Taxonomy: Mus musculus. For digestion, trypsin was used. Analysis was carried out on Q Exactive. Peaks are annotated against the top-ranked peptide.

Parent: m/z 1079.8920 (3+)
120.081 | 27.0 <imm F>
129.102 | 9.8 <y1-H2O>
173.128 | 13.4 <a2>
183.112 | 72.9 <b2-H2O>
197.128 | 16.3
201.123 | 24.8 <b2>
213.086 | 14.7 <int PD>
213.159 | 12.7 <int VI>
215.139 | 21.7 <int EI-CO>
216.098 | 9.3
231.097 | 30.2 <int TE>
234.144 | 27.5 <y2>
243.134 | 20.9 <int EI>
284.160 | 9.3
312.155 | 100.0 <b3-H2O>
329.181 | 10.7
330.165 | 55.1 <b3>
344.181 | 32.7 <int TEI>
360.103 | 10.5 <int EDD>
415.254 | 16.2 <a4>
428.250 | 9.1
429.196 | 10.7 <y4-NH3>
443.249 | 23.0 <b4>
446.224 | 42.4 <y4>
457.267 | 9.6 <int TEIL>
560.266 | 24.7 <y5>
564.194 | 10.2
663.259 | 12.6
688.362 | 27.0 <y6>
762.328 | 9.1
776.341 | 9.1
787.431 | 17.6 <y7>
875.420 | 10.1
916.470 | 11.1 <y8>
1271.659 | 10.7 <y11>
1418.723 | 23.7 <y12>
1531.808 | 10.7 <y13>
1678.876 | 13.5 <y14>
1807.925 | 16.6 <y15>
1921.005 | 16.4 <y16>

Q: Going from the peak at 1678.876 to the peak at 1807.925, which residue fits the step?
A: Gap of 129.049 observed, consistent with residue mass 129.043 for glutamate (E).

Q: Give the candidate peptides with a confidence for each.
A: VTEILGFEDDVVIEFIFNQLEVKNPDSK
Certainty: 0.99